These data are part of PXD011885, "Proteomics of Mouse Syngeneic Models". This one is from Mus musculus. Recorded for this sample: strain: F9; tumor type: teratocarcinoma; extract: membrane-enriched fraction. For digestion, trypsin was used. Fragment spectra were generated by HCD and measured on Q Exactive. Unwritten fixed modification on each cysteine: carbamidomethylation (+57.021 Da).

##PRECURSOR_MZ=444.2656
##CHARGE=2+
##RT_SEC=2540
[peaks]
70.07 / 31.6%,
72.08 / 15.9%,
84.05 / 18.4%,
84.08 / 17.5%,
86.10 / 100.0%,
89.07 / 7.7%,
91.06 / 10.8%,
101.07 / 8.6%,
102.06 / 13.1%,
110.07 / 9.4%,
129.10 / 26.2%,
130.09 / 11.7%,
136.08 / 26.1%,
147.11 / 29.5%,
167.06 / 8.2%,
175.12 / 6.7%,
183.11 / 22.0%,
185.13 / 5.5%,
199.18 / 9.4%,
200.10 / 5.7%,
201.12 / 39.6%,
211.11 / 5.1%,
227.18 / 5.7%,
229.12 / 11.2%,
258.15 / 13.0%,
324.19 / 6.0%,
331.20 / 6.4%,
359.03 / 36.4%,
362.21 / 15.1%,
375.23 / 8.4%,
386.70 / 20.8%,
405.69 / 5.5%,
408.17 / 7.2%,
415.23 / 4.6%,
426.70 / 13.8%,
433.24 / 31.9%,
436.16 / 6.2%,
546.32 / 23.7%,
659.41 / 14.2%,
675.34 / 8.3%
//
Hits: {"EVLLASQK": "99%"}
Mods: none | Backbone bonds with an ion: 5 of 7 | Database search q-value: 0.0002 | Protein: Small ribosomal subunit protein bS16m (Mrps16, Q9CPX7) | Location: 117-124 | Residues whose order the peaks leave open: E1-V2, S6-Q7
Matched peaks: 72.08: imm V, 84.05: imm E-H2O, 84.08: imm K-NH3, 86.10: imm L/I, 101.07: imm Q, 102.06: a1, 129.10: y1-H2O, 130.09: y1-NH3, 147.11: y1, 185.13: int(LA), 199.18: int(LL-CO), 201.12: a2, 211.11: b2-H2O, 227.18: int(LL), 229.12: b2, 258.15: y2-NH3, 324.19: b3-H2O, 362.21: y3, 415.23: y4-H2O, 433.24: y4, 546.32: y5, 659.41: y6